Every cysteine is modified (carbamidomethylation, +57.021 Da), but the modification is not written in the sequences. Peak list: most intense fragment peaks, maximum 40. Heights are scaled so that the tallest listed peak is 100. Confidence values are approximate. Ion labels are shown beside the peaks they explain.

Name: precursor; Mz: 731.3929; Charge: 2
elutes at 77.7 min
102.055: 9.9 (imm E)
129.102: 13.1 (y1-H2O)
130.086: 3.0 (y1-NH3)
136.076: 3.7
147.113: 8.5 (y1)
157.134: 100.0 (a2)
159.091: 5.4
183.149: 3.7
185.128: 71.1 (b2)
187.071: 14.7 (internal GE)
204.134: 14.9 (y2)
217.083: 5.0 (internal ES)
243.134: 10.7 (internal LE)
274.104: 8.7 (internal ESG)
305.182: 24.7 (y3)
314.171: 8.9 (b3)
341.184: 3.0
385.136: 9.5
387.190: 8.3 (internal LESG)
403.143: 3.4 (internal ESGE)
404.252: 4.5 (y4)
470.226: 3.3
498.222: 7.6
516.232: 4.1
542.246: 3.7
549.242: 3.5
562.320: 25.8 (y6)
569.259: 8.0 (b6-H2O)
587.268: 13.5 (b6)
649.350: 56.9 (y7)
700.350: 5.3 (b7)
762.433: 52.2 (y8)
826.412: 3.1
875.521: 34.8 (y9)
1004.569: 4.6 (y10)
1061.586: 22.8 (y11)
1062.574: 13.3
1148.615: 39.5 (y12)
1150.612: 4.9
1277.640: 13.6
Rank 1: ALESGEIISGTVTGK
Match confidence: confident, 99%
Modifications: none; Molecular formula: C62H108N16O24; Calculated monoisotopic mass: 1460.7722 Da; Mass error: -0.7 ppm; Explained intensity: 87%

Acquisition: Digestion was done with trypsin. Run on Q Exactive HF, fragmented with HCD.